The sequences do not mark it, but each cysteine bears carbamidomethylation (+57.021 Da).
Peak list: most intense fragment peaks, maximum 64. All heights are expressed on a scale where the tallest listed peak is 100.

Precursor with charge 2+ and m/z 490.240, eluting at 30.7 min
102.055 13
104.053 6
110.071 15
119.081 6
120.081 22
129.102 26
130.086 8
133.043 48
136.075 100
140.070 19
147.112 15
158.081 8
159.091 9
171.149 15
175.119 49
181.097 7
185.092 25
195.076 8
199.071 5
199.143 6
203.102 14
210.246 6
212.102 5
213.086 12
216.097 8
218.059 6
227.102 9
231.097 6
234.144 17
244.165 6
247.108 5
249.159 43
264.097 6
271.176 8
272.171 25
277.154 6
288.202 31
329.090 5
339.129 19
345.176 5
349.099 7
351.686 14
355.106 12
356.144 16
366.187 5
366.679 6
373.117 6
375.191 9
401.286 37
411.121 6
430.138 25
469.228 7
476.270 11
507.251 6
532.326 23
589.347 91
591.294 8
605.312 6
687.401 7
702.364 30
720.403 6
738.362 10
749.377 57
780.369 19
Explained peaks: y1 +R at 175.119 | y2 +L at 288.202 | y3 +I at 401.286 | y4 +M at 532.326 | y5 +G at 589.347 | y6 +C at 749.377 | y6++ at 375.191 | b2 +ET at 231.097 | y2-NH3 at 271.176 | y6-NH3++ at 366.679 | b2-H2O at 213.086 | b3-H2O at 373.117 | b4-H2O at 430.138 | a1 at 102.055 | a2 at 203.102 | internal CGM at 349.099 | imm. M at 104.053 | imm. C(cam) at 133.043
Peptide matches: {"ETCGMILR": "confident, 99%"}
PTMs: only the fixed ones; Formula: C39H70N12O13S2; Theoretical neutral mass: 978.4627 Da; Observed mass: 978.465 Da

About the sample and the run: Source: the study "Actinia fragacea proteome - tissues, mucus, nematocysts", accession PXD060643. In terms of species, the sample is from Actinia fragacea. Sample details: material: nematocysts; extract: SDT buffer protein extract, trypsin digest. Digestion enzyme: trypsin. Instrument of acquisition: Q Exactive HF.